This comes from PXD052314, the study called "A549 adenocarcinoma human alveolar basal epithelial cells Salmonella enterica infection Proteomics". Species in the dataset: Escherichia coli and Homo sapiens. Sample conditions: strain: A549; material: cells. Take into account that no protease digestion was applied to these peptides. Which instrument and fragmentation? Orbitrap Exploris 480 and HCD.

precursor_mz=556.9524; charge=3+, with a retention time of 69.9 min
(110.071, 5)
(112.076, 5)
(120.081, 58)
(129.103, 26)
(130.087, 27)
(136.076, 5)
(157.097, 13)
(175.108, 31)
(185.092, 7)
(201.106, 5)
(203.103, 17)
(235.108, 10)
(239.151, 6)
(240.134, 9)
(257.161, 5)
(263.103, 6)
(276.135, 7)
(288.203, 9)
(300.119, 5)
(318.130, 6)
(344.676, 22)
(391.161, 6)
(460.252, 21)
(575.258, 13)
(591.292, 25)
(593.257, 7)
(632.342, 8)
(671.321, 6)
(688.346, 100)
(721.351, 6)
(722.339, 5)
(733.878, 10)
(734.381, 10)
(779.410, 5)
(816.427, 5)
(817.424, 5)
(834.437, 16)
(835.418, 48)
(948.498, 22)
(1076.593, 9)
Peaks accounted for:
y2 +RL	288.203
y4 +GD	460.252
y5 +M	591.292
y6 +P	688.346
y6(2+)	344.676
y7 +F	835.418
y8 +I	948.498
y9 +K	1076.593
y12(2+) +DFQ	733.878
b2 +TT	203.103
b3 +D	318.130
b5 +FQ	593.257
b6 +K	721.351
b7 +I	834.437
y6-17	671.321
b2-18	185.092
b3-18	300.119
b7-18	816.427
a2	175.108
internal DF-28	235.108
internal QK	257.161
internal DF	263.103
internal FQ	276.135
internal DFQ	391.161
immonium F	120.081
y12(2+) M+1	734.381
b7-18 M+1	817.424
Assignment: TTDFQKIFPMGDRL
Match probability: 0.99
Other candidates: none found
Formula: C75H117N19O22S
Error: +0.7 ppm
Explained intensity: 78%
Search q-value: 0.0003
Protein match: Proteasome subunit beta type-3 (PSMB3, P49720)
Protein positions: 36-49
Organism: Homo sapiens